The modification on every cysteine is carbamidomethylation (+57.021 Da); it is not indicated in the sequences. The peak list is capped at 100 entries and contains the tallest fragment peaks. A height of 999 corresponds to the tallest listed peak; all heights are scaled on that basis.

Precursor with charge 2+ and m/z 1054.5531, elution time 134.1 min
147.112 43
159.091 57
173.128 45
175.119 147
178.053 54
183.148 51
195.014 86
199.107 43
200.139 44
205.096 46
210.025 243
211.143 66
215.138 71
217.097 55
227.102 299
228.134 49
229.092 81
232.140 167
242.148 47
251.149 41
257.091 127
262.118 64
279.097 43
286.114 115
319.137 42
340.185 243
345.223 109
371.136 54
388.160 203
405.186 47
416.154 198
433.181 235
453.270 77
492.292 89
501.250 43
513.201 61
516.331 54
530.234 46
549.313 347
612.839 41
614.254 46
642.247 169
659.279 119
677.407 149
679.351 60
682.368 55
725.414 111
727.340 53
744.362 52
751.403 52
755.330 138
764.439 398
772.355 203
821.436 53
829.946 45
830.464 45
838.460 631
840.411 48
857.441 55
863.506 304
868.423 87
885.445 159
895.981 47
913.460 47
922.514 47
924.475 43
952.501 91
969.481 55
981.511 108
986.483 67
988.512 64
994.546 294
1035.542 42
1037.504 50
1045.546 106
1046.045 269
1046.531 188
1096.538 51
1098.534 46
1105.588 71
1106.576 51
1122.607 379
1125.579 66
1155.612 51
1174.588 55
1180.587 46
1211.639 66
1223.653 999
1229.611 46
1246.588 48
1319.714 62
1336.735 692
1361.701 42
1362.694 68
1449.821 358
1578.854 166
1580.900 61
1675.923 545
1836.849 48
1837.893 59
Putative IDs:
- FGGGNPELLTQMVSKGFLGR (prob. 0.99)
Chemical formula: C94H150N26O27S | Theoretical neutral mass: 2107.0884 Da | Precursor mass error: +1.5 ppm | Intensity explained: 73% | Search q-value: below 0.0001
Annotated peaks:
* 175.12 = y(1)
* 199.11 = int PE-CO
* 205.10 = b(2)
* 215.14 = int LT
* 227.10 = int PE
* 229.09 = int GGN
* 232.14 = y(2)
* 262.12 = b(3)
* 286.11 = int GGGN
* 319.14 = b(4)
* 340.19 = int PEL
* 345.22 = y(3)
* 405.19 = a(5)
* 416.15 = b(5)-NH3
* 433.18 = b(5)
* 453.27 = int PELL
* 492.29 = y(4)
* 513.20 = b(6)-NH3
* 530.23 = b(6)
* 549.31 = y(5)
* 642.25 = b(7)-NH3
* 659.28 = b(7)
* 677.41 = y(6)
* 725.41 = y(13)++
* 744.36 = a(8)
* 755.33 = b(8)-NH3
* 764.44 = y(7)
* 772.36 = b(8)
* 829.95 = y(15)-NH3++
* 838.46 = y(15)++
* 863.51 = y(8)
* 868.42 = b(9)-NH3
* 885.45 = b(9)
* 952.50 = y(18)++
* 986.48 = b(10)
* 994.55 = y(9)
* 1045.55 = p-H2O++
* 1046.05 = p-NH3++
* 1096.54 = b(11)-H2O
* 1105.59 = y(10)-NH3
* 1122.61 = y(10)
* 1223.65 = y(11)
* 1319.71 = y(12)-NH3
* 1336.74 = y(12)
* 1449.82 = y(13)
* 1578.85 = y(14)
* 1675.92 = y(15)

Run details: Organisms in this study: Homo sapiens and Mus musculus. Digestion of the proteins employed trypsin. Mass spectrometer used: Q Exactive.